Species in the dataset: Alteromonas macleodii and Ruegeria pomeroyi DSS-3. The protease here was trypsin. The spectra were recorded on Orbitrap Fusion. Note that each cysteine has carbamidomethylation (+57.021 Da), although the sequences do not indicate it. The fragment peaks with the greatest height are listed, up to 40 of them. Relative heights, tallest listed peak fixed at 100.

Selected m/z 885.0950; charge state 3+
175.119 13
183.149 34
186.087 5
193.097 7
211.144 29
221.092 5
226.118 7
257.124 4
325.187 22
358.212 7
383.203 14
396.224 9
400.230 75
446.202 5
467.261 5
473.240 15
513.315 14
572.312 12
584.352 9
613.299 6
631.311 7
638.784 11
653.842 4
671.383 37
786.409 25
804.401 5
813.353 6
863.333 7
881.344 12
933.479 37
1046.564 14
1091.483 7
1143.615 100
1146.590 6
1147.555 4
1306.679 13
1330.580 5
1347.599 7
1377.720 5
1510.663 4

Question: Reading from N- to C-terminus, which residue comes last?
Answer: R, that is, arginine.

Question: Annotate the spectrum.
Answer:
y1	175.119
int PI-CO	183.149
int NA	186.087
a2	193.097
int PI	211.144
b2	221.092
int PQ	226.118
int NAA	257.124
int PIN	325.187
int PLF	358.212
y3-NH3	383.203
int PINA	396.224
y3	400.230
b5-H2O	446.202
int PINAA	467.261
int PLFD	473.240
y4	513.315
y10²⁺	572.312
y5	584.352
int PLFDSA	631.311
y11²⁺	653.842
y6	671.383
y7	786.409
b9-H2O	863.333
b9	881.344
y8	933.479
y9	1046.564
b11	1091.483
y10	1143.615
y11	1306.679
b14-NH3	1330.580
b14	1347.599
y12	1377.720
b15	1510.663

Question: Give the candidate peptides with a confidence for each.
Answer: GYGSVGNDMPINAAYPLFDSAIPQR [99%]

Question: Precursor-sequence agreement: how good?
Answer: The m/z calculates to 885.0954, so the error is -0.4 ppm.